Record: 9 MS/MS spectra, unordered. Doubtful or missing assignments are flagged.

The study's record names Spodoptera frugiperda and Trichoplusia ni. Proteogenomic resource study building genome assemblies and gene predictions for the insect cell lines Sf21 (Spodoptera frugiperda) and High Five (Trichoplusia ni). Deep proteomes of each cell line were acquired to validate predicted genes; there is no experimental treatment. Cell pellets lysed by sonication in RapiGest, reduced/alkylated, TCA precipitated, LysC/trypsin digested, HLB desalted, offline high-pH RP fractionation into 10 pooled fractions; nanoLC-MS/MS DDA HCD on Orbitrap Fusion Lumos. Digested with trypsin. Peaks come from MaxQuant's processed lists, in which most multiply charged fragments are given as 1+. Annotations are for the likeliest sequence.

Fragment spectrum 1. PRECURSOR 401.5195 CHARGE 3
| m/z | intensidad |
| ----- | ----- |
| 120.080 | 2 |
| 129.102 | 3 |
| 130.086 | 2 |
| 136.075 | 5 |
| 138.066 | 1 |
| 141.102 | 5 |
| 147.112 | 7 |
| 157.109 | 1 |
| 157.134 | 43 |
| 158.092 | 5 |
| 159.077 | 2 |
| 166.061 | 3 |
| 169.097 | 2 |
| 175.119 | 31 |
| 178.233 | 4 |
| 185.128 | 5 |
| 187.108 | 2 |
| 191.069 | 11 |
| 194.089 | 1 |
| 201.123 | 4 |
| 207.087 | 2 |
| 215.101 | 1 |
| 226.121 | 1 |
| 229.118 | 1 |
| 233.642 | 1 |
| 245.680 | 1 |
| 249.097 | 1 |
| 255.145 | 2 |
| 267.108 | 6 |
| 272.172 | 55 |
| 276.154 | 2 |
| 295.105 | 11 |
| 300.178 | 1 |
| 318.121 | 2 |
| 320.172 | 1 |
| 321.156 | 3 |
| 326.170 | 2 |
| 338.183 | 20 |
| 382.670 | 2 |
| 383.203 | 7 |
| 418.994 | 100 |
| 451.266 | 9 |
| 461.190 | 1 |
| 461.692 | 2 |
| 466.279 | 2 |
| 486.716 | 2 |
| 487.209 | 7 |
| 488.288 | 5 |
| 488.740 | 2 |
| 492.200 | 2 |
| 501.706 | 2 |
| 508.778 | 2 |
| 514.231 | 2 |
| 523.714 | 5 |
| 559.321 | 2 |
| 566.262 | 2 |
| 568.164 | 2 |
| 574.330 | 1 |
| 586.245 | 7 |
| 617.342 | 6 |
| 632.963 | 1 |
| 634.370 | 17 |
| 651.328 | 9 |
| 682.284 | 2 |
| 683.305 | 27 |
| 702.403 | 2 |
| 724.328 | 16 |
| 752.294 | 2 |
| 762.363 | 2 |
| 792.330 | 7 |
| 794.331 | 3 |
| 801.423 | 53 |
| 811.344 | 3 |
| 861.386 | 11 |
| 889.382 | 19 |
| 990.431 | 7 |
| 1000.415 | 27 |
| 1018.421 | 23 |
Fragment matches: no assignments
ID: no peptide assigned
Observed mass: 1201.537 Da

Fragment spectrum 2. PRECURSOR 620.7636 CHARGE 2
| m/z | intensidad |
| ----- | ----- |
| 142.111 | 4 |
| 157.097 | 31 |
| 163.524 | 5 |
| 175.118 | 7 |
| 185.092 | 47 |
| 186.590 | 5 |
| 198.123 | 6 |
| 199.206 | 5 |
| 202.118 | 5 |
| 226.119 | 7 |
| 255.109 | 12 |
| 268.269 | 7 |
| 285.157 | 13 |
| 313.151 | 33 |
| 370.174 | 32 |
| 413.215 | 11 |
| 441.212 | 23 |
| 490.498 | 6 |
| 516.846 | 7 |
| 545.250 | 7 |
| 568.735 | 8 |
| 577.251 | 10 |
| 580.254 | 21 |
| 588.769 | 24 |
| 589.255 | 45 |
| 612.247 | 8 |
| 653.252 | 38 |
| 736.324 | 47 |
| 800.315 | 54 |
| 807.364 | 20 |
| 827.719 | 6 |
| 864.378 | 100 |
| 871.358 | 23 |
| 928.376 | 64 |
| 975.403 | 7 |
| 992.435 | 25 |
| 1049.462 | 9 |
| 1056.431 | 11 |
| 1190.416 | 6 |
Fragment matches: no assignments
ID: not identified
Observed mass: 1239.513 Da

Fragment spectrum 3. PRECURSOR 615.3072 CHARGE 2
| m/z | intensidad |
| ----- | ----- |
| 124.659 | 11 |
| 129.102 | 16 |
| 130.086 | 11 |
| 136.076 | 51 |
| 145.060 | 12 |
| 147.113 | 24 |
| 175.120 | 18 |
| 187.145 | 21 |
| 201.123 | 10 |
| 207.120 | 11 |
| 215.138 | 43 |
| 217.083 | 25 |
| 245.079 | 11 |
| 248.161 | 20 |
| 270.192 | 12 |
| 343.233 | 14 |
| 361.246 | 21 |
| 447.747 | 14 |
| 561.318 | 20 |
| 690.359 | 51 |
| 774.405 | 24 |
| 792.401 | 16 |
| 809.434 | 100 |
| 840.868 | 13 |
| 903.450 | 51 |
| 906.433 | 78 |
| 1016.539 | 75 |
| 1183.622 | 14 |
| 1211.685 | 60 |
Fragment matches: no assignments
ID: no peptide assigned
Observed mass: 1228.600 Da

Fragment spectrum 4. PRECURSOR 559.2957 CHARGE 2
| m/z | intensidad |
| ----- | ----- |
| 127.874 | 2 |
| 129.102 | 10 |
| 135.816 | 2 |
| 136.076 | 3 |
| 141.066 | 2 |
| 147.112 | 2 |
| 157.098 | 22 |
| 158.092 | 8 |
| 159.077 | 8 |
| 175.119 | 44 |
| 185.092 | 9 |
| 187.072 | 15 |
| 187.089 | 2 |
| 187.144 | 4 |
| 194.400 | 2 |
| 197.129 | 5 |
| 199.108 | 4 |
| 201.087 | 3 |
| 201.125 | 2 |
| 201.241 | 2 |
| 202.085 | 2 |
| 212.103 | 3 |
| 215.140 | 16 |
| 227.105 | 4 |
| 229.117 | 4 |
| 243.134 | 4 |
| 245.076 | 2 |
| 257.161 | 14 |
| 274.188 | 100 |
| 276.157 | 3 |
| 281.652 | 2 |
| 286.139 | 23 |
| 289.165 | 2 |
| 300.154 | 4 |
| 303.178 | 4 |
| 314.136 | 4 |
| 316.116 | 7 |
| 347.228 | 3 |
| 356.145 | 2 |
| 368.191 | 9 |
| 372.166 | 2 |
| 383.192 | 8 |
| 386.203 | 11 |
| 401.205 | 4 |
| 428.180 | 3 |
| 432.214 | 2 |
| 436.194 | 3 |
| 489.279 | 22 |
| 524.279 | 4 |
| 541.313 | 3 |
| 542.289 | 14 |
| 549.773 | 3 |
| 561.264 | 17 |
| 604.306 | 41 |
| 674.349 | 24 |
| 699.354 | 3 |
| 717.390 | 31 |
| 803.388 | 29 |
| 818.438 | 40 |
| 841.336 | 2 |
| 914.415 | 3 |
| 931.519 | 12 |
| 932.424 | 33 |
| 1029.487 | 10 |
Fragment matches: y(1)-NH3 158.092 | a(2) 159.077 | y(1) 175.119 | b(2) 187.072 | int IDG 286.139 | b(3) 300.154 | b(4)-H2O 383.192 | b(4) 401.205 | y(5) 489.279 | y(6) 604.306 | y(7) 717.390 | y(8) 818.438 | y(9) 931.519
ID: GELTIDGTVGR
Assignment confidence: probable, 95%
Elemental formula: C46H80N14O18; Observed mass: 1116.577 Da

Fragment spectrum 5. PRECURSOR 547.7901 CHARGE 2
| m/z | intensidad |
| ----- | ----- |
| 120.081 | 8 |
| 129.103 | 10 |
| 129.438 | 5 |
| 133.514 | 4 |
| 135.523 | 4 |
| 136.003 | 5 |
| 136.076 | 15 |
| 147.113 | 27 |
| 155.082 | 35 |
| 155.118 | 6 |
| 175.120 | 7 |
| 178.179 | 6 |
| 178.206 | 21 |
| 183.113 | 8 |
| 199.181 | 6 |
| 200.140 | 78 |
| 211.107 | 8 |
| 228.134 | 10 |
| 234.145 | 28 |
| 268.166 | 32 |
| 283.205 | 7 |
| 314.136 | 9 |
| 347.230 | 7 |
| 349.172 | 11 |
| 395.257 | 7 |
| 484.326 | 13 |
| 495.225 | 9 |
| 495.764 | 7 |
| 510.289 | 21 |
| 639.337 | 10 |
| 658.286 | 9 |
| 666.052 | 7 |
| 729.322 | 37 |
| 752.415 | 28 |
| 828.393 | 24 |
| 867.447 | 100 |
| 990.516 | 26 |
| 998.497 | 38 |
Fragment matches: y(1)-H2O 129.103 | Imm-Y 136.076 | y(1) 147.113 | a(2) 200.140 | b(2)-NH3 211.107 | b(2) 228.134 | y(3) 347.230 | y(4) 510.289 | y(5) 639.337 | y(6) 752.415 | y(7) 867.447
ID: NLDLEYSLK
Assignment confidence: secure, 98%
Elemental formula: C49H79N11O17; Observed mass: 1093.566 Da

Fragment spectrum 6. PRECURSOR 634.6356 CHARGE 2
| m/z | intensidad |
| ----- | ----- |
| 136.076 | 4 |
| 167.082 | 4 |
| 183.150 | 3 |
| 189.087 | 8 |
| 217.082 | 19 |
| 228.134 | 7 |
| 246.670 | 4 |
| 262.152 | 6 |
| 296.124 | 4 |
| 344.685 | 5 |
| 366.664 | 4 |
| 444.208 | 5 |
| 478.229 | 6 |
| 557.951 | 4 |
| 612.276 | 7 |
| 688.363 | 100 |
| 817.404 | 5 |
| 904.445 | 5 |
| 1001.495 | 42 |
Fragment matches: no assignments
ID: unidentified
Observed mass: 1267.257 Da

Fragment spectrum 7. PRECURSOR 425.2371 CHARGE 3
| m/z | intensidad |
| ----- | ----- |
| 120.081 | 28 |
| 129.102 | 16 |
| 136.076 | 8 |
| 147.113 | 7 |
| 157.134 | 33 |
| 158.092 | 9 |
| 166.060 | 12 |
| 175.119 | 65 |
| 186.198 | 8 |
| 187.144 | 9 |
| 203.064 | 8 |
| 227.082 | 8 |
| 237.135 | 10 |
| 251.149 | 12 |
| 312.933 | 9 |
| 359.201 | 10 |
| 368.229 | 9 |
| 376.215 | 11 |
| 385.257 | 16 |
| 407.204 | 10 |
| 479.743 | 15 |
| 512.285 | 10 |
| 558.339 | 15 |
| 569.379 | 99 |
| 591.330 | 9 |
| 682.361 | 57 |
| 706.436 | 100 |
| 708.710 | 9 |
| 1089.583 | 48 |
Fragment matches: no assignments
ID: unknown
Observed mass: 1272.689 Da

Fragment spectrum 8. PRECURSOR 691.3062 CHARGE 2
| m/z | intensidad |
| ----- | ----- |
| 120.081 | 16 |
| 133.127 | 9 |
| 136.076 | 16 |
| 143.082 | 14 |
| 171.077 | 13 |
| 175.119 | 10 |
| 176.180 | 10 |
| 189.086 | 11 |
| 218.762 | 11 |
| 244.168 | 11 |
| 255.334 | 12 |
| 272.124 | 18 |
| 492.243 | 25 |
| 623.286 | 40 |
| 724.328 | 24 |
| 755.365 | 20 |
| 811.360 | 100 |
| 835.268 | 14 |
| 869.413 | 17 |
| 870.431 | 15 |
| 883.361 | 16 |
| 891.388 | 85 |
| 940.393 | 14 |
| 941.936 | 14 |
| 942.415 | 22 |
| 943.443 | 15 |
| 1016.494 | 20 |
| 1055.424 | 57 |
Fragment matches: no assignments
ID: unidentified
Observed mass: 1380.598 Da

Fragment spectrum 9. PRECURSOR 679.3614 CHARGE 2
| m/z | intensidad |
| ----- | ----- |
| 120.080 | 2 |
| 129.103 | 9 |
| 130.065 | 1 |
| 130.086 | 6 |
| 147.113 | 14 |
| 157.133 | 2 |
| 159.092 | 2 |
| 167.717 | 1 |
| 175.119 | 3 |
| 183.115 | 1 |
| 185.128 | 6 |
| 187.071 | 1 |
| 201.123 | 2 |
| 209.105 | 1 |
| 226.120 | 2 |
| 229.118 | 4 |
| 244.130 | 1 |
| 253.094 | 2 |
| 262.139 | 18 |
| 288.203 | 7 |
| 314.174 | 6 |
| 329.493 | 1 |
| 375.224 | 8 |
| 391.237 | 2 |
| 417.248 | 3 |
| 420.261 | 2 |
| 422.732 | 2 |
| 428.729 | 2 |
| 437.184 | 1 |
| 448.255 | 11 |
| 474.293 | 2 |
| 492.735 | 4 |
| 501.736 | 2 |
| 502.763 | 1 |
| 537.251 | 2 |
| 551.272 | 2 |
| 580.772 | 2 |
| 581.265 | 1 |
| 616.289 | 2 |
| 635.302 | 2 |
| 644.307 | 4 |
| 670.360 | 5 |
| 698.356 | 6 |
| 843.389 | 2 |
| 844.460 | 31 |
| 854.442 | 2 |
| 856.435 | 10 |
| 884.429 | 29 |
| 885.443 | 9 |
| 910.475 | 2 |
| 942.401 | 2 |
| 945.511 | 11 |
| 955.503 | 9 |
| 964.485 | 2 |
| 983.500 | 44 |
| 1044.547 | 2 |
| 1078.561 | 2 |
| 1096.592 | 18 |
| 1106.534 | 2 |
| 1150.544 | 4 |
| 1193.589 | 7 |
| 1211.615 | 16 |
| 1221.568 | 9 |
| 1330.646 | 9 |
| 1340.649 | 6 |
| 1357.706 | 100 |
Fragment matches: no assignments
ID: unknown
Observed mass: 1356.708 Da